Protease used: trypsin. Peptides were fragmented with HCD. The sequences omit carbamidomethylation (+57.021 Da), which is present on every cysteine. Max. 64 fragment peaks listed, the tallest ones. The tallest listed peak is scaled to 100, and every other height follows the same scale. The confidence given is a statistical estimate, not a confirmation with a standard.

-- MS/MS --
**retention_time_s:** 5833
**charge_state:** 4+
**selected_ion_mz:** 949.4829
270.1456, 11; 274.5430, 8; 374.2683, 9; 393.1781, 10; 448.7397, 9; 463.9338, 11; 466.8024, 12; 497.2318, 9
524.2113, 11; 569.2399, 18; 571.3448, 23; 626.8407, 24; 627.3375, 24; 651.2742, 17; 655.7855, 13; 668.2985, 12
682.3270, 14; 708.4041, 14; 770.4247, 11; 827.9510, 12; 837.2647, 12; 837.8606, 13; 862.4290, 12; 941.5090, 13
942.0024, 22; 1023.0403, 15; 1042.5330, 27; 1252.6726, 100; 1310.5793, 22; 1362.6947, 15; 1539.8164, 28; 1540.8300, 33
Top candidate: SFGNYVVDADGNALLDVYTQISSLPLGYNHPDLVK [90%]
Modified residues: none
Chemical formula: C172H260N42O55
Monoisotopic mass: 3793.8839 Da
Matched intensity: 71%
Cleavages seen: 10 of 34
Fragment assignments: 1252.6726 (y11) | 1540.8300 (y14 M+1) | 1539.8164 (y14) | 1042.5330 (y9) | 627.3375 (y11^2 M+1) | 626.8407 (y11^2) | 571.3448 (y5) | 942.0024 (y17^2 M+1) | 1310.5793 (b13) | 569.2399 (b5) | 651.2742 (b6-NH3) | 1023.0403 (y18^2) | 708.4041 (y6) | 682.3270 (int. PLGYNH) | 941.5090 (y17^2) | 668.2985 (b6) | 393.1781 (int. YTQ)